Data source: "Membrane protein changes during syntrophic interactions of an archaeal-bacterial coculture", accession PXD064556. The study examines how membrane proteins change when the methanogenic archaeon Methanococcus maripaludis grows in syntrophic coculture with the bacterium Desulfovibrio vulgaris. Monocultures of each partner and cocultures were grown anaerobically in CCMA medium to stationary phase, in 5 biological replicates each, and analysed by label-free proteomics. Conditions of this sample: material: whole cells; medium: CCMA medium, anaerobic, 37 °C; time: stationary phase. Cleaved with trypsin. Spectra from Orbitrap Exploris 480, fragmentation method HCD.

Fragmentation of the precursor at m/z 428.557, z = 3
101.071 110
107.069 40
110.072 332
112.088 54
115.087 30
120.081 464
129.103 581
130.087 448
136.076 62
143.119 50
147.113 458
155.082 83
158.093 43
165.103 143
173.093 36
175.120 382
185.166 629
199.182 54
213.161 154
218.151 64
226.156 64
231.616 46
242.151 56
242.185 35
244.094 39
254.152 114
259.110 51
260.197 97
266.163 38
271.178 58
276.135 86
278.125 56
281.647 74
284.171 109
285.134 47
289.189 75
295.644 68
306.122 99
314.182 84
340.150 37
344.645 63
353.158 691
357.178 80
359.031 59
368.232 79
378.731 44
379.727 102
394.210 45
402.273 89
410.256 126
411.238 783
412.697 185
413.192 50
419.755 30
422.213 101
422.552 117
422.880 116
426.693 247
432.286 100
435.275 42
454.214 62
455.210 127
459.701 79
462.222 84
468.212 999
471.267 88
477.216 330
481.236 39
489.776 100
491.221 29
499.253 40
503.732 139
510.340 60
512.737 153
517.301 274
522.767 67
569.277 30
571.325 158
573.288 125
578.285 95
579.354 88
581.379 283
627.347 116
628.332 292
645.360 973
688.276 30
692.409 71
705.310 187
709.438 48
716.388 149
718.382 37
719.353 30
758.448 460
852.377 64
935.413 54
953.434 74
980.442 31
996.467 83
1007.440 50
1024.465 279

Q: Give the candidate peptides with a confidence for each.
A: (pyro)-QGHRQDFTALK
Probability: 99%
Runners-up: none

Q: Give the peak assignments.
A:
  101.071 immonium Q
  110.072 immonium H
  112.088 immonium R-NH3
  120.081 immonium F
  129.103 y1-H2O
  130.087 y1-NH3
  147.113 y1
  231.616 b4^2
  242.185 y2-H2O
  260.197 y2
  278.125 a3
  295.644 b5^2
  306.122 b3
  344.645 b6-NH3^2
  353.158 b6^2
  422.552 prec-H2O^3
  422.880 prec-NH3^3
  426.693 b7^2
  432.286 y4
  462.222 b4
  468.212 b8-H2O^2
  477.216 b8^2
  489.776 y8^2
  503.732 b9-H2O^2
  512.737 b9^2
  569.277 b10^2
  579.354 y5
  688.276 b6-NH3
  705.310 b6
  852.377 b7
  935.413 b8-H2O
  953.434 b8
  996.467 a9
  1007.440 b9-NH3
  1024.465 b9
Probable co-eluting peptide: VLQDLAAK (2+), giving b2 213.161, y2 218.151, y3 289.189, y4 402.273, y5 517.301, y6 645.360, y7 758.448